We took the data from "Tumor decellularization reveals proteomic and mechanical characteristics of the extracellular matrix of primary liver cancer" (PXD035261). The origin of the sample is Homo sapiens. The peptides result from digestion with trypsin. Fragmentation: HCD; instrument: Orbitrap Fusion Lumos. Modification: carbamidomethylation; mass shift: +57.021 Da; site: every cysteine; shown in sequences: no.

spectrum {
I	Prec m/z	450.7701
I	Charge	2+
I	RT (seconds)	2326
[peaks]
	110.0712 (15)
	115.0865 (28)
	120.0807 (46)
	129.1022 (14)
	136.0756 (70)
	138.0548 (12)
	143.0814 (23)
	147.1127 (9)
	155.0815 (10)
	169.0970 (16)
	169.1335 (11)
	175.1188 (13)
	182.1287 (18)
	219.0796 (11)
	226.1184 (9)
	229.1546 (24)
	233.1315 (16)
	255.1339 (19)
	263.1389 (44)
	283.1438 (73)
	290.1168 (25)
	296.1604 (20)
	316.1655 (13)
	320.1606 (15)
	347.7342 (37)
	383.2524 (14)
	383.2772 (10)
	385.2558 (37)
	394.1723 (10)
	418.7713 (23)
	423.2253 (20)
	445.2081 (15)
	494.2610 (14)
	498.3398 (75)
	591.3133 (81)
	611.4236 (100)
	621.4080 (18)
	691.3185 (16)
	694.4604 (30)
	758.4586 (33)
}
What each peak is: 229.1546 y2 +PL, 385.2558 y3 +R, 498.3398 y4 +I, 611.4236 y5 +L, 758.4586 y6 +M(ox), 143.0814 b2 +AA, 290.1168 b3 +M(ox), 694.4604 y6-CH4SO, 226.1184 b3-CH4SO, 115.0865 a2, 418.7713 p-CH4SO²⁺, 383.2772 LIR internal
Best match: AAM(ox)LIRPL (near certain)
Mods: oxidation on M3
Monoisotopic mass: 899.5263 Da
Precursor mass error: -0.7 ppm
Matched intensity: 38%
Cleavages seen: 5 of 7
Protein: Angiopoietin-related protein 6 (ANGPTL6, Q8NI99)
Position in protein: 461-468
Taxon: Homo sapiens
Observed mass: 899.526 Da
Order not shown by the fragments: P7-L8